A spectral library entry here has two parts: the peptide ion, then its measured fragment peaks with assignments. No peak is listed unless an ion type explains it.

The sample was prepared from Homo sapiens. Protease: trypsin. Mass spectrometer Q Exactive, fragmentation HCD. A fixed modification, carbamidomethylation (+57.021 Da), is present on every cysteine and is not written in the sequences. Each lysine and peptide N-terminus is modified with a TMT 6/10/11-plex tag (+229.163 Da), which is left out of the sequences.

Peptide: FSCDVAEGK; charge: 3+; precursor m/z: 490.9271
120.081 (rel. 0.04) [imm. F]
133.043 (rel. 0.02) [imm. C(cam)]
173.092 (rel. 0.05) [internal AE-CO]
201.087 (rel. 0.04) [internal AE]
217.152 (rel. 0.03) [y2++]
230.170 (rel. 0.33) [cleaved tag]
272.668 (rel. 0.02) [y3-H2O++]
349.243 (rel. 0.04) [a1]
376.276 (rel. 0.24) [y1]
377.239 (rel. 0.13) [b1]
433.297 (rel. 0.56) [y2]
436.275 (rel. 0.02) [a2]
446.261 (rel. 0.03) [b2-H2O]
464.270 (rel. 0.11) [b2]
544.329 (rel. 0.08) [y3-H2O]
562.339 (rel. 0.27) [y3]
596.307 (rel. 0.04) [a3]
624.301 (rel. 0.09) [b3]
633.377 (rel. 0.23) [y4]
739.328 (rel. 1.00) [b4]
810.404 (rel. 0.03) [a5]
838.396 (rel. 0.09) [b5]
909.433 (rel. 0.03) [b6]
Match confidence: 99%